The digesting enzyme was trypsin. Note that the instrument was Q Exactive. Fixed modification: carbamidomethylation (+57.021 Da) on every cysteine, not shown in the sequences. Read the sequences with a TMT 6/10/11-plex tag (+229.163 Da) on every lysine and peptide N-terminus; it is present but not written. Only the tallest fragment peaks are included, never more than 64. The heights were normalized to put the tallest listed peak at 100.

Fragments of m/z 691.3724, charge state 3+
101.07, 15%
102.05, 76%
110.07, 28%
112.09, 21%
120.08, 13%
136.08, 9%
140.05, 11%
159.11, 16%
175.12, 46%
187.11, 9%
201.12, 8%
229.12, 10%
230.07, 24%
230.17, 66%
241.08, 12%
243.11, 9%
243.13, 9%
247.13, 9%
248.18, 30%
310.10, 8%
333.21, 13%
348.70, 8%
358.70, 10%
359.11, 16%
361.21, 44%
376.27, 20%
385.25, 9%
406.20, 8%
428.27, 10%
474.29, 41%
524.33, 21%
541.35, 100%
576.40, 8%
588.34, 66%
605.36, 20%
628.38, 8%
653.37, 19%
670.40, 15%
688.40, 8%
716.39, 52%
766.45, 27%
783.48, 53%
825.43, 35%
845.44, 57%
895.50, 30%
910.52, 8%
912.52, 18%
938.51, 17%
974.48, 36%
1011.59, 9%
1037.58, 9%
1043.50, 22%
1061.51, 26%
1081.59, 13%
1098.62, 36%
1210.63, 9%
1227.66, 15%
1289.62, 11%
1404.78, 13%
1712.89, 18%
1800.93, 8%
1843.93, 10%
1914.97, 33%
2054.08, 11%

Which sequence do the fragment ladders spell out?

Precursor (3+) at m/z 691.3724: neutral mass 2071.095 Da.

From a start of water plus a proton (19.018), the y ions read from the C-terminal end:
y1 175.12: +156.10 = R
y3 428.27: +253.15 = a mass that would fit P + R
y4 541.35: +113.08 = L/I
y5 670.40: +129.05 = E
y6 783.48: +113.08 = L/I
y7 912.52: +129.04 = E
y8 1011.59: +99.07 = V
y9 1098.62: +87.03 = S
y10 1227.66: +129.04 = E
Last y -> MH+ (whole peptide): 844.44 = a stretch of undetermined residues

Reading the b ions from the N-terminus, with a proton (1.007) as the start:
b1 361.21: +360.20 = M with the terminal +229.16
b2 474.29: +113.08 = L/I
b3 588.34: +114.05 = N
b4 716.39: +128.05 = Q
b5 845.44: +129.05 = E
b6 974.48: +129.04 = E
b7 1061.51: +87.03 = S
b9 1289.62: +228.11 = a mass that would fit D + L/I, or E + V, or M + P
b? 1800.93: +511.31 = a stretch of undetermined residues
What is left from the last b ion to MH+ less water: 253.16 = a mass that would fit P + R

Joining the ladders at b 1800.93 and y 428.27: 156.09 = R
Joining the ladders at b 1800.93 and y 175.12: 97.06 = P

Peptide match MLNQEESVELELRPR; calc. mass 2071.093 Da. Note that the steps do not separate L from I.

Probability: 0.99
Annotated peaks: imm Q 101.07, imm E 102.05, imm R-NH3 112.09, internal-SV-CO 159.11, y1+ 175.12, internal-SV 187.11, internal-VE-CO 201.12, internal-VE 229.12, intact tag 230.17, internal-NQ 243.11, internal-EL 243.13, a1+ 333.21, b1+ 361.21, y3+ 428.27, b2+ 474.29, y4-NH3+ 524.33, y4+ 541.35, b3+ 588.34, y5-NH3+ 653.37, y5+ 670.40, a4+ 688.40, b4+ 716.39, y6-NH3+ 766.45, y6+ 783.48, b5+ 845.44, y7-NH3+ 895.50, y7+ 912.52, b6+ 974.48, y8+ 1011.59, b7-H2O+ 1043.50, b7+ 1061.51, y9-NH3+ 1081.59, y9+ 1098.62, y10-NH3+ 1210.63, y10+ 1227.66, b9+ 1289.62, b13+ 1800.93